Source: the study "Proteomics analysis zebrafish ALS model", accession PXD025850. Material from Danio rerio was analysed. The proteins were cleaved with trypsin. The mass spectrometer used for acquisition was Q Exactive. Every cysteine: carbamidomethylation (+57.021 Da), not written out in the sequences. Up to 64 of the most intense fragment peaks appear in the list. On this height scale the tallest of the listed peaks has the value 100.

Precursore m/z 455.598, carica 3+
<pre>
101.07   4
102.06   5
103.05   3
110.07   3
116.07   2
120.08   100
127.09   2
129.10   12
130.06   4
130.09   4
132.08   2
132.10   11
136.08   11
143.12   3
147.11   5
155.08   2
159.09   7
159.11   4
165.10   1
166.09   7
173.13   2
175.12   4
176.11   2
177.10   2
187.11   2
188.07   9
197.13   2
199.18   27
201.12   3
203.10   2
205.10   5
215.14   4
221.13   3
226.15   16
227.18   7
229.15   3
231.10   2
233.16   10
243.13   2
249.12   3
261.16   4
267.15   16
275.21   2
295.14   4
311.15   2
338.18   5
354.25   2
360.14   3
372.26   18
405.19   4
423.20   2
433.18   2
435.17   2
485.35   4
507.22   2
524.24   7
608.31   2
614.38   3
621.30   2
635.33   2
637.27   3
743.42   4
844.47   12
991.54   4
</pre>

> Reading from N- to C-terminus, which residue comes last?
K, that is, lysine.

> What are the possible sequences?
LLFFTEELPKK [0.99]

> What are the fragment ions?
E immonium	102.06
F immonium	120.08
y1-18	129.10
y1-17	130.09
y1	147.11
a2	199.18
internal TE-28	203.10
internal EL-28	215.14
internal FT-28	221.13
internal PK	226.15
b2	227.18
internal TE	231.10
internal LF-28	233.16
internal EL	243.13
internal FT	249.12
internal LF	261.16
internal FF-28	267.15
y2	275.21
internal FF	295.14
y3-18	354.25
internal TEE	360.14
y3	372.26
y4	485.35
y5	614.38
y6	743.42
y7	844.47
y8	991.54

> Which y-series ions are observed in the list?
y1, y2, y3, y4, y5, y6, y7 and y8.

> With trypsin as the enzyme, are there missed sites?
1, namely after K10.